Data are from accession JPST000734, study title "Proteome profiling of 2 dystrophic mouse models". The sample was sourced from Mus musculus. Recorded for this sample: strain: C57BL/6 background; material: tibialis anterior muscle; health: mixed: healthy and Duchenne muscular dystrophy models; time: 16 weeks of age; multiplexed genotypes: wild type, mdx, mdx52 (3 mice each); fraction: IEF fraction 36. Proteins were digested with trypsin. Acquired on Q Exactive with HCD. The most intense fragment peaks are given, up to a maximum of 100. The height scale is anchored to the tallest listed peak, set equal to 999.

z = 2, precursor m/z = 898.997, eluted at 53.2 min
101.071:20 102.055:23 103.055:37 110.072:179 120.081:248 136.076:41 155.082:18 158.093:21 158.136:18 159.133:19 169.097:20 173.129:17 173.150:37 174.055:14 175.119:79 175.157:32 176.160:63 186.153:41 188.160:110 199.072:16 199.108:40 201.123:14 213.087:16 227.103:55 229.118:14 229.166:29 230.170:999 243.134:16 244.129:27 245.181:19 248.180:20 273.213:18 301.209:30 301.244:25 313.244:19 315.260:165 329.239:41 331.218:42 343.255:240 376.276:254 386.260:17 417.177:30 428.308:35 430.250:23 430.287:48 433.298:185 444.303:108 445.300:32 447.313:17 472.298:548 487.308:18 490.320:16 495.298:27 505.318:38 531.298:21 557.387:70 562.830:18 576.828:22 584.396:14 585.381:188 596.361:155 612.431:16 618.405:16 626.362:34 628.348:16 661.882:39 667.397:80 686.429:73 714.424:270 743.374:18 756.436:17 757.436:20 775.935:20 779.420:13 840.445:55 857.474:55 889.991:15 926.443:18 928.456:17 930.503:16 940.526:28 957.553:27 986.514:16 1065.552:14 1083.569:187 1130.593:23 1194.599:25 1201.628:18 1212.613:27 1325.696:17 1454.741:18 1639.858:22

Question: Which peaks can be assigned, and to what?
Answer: 230.170 [cleaved tag], 472.298 [b2], 714.424 [b4], 376.276 [y1], 343.255 [b1], 585.381 [b3], 1083.569 [y7], 433.298 [y2], 315.260 [a1], 596.361 [y3], 444.303 [a2], 667.397 [y4], 686.429 [a4], 557.387 [a3], 840.445 [y5-NH3], 857.474 [y5], 227.103 [int. EP], 136.076 [immonium Y], 199.108 [int. EP-CO], 417.177 [int. PEW[Trp->Kynurenin]], 940.526 [b6], 1212.613 [y8], 1194.599 [y8-H2O], 102.055 [immonium E], 1130.593 [b7], 1201.628 [b8], 1454.741 [y10], 1325.696 [y9], 243.134 [int. EI], 986.514 [y6], 889.991 [precursor-H2O++], 1065.552 [y7-H2O]

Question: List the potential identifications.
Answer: [TMT6plex]-LEIEPEW[Trp->Kynurenin]AYGK[TMT6plex]
Est. probability: 0.90